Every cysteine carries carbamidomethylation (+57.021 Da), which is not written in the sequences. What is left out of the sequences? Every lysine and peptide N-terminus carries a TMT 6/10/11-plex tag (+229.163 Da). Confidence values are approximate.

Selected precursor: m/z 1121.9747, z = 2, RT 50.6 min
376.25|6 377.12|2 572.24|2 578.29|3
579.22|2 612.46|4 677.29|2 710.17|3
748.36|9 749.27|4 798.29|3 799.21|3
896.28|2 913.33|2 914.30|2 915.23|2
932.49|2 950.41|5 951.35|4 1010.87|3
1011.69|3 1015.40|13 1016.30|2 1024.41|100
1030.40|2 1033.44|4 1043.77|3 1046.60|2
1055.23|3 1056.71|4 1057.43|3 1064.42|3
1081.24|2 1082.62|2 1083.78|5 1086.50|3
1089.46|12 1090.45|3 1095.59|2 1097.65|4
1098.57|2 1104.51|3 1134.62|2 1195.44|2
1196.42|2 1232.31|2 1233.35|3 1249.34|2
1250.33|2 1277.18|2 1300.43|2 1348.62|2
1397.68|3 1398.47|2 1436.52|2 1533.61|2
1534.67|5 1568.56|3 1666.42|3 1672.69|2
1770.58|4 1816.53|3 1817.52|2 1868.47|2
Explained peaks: 376.25 = y1 | 578.29 = y3 | 748.36 = y5 | 1030.40 = y7 | 710.17 = b4 | 896.28 = b6 | 932.49 = y7-H3PO4 | 1134.62 = y9-H3PO4 | 1816.53 = y15-H3PO4 | 612.46 = b4-H3PO4 | 798.29 = b6-H3PO4 | 913.33 = b7-H3PO4 | 1195.44 = b9-H2O | 1397.68 = b11-H3PO4 | 377.12 = y1 iso1 | 749.27 = y5 iso1 | 1817.52 = y15-H3PO4 iso1
Peptide call: VVS[+79.9663]DADDSDS[+79.9663]DAVSDK
Confidence in the match: 65%
Not ruled out: VVS[+79.9663]DADDS[+79.9663]DSDAVSDK - 20%
Protein match: Protein IWS1 homolog (IWS1, Q96ST2); Position in protein: 413-428; Observed mass: 2241.935 Da

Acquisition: Species of origin: Homo sapiens. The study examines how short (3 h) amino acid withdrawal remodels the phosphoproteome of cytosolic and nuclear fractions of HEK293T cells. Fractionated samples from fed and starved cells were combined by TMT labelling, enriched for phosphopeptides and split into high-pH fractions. Recorded for this sample: strain: HEK293T; material: cells; extract: phosphopeptide enrichment (Fe-NTA); fraction: 1. enzyme=trypsin. Tandem mass spectra were obtained on Orbitrap Fusion Lumos by means of CID fragmentation. Fragment m/z values are accurate only to about 0.5.